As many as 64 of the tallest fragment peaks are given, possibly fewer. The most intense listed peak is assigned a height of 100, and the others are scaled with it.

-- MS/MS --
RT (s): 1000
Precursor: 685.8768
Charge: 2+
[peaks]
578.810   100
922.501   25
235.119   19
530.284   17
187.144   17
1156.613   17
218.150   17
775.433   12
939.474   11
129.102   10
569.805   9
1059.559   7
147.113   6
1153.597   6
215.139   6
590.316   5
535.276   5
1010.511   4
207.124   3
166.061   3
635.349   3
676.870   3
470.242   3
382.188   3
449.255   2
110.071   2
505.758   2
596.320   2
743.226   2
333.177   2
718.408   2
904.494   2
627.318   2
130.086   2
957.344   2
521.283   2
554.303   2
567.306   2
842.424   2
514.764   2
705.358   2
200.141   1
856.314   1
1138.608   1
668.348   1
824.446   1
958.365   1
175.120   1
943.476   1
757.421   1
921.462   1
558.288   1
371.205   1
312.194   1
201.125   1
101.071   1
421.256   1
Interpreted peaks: 147.113 [y1 +K] | 218.150 [y2 +A] | 333.177 [y3 +D] | 590.316 [y6 +GSL] | 718.408 [y7 +K] | 775.433 [y8 +G] | 922.501 [y9 +F] | 1059.559 [y10 +H] | 530.284 [y10^2+] | 1156.613 [y11 +P] | 578.810 [y11^2+] | 635.349 [y12^2+ +L] | 215.139 [b2 +TL] | 312.194 [b3 +P] | 449.255 [b4 +H] | 596.320 [b5 +F] | 1153.597 [b11] | 129.102 [y1-H2O] | 130.086 [y1-NH3] | 200.141 [y2-H2O] | 201.125 [y2-NH3] | 757.421 [y8-H2O] | 904.494 [y9-H2O] | 521.283 [y10-H2O^2+] | 1138.608 [y11-H2O] | 569.805 [y11-H2O^2+] | 187.144 [a2] | 421.256 [a4] | 676.870 [parent-H2O^2+] | 207.124 [internal PH-CO] | 235.119 [internal PH] | 382.188 [internal PHF] | 567.306 [internal PHFGK] | 110.071 [immonium H]
Top hit: TLPHFGKGSLDAK
ID confidence: secure, 99%
Backbone bonds with an ion: 10 of 12; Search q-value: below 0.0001; Protein match: DNA-directed RNA polymerase subunit Rpo1N (rpoA1, Q6LXI8); Location: 773-785; Measured neutral mass: 1369.739 Da; Residues the ladder does not order: G8-L10

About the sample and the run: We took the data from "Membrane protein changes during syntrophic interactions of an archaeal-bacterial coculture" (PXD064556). The study's record names Nitratidesulfovibrio vulgaris str. Hildenborough and Methanococcus maripaludis S2. The sample: treatment: monoculture; material: whole cells; medium: CCMA medium, anaerobic, 37 °C; time: stationary phase. Proteolytic enzyme: trypsin. Peptides were fragmented with HCD and the spectra were recorded on Orbitrap Exploris 480.